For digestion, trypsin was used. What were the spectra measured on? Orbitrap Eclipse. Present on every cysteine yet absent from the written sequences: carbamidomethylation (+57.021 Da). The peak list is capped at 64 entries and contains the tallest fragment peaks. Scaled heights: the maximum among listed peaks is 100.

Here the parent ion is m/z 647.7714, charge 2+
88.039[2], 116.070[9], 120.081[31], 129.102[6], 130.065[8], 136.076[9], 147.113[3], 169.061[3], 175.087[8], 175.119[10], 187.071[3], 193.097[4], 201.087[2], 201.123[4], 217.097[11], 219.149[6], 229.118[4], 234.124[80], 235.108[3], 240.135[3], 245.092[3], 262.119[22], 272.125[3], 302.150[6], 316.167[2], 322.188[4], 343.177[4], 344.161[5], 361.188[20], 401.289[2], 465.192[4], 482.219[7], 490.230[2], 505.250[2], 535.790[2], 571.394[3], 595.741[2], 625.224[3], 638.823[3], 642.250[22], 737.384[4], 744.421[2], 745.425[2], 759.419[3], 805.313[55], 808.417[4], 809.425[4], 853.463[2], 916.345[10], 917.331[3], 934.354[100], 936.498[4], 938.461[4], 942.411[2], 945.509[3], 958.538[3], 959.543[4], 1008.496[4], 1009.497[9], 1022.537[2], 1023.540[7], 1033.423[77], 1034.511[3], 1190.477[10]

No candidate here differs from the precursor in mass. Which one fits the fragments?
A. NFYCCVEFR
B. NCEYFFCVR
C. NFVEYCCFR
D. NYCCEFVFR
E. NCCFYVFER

NFVEYCCFR, choice C.

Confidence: 0.99
Fragment annotation: 120.081 (imm(F)), 136.076 (imm(Y)), 175.119 (y1), 201.123 (int. VE-CO), 229.118 (int. VE), 234.124 (a2), 245.092 (b2-NH3), 262.119 (b2), 322.188 (y2), 343.177 (b3-H2O), 344.161 (b3-NH3), 361.188 (b3), 465.192 (y3-NH3), 482.219 (y3), 490.230 (b4), 625.224 (y4-NH3), 642.250 (y4), 805.313 (y5), 916.345 (y6-H2O), 917.331 (y6-NH3), 934.354 (y6), 1033.423 (y7)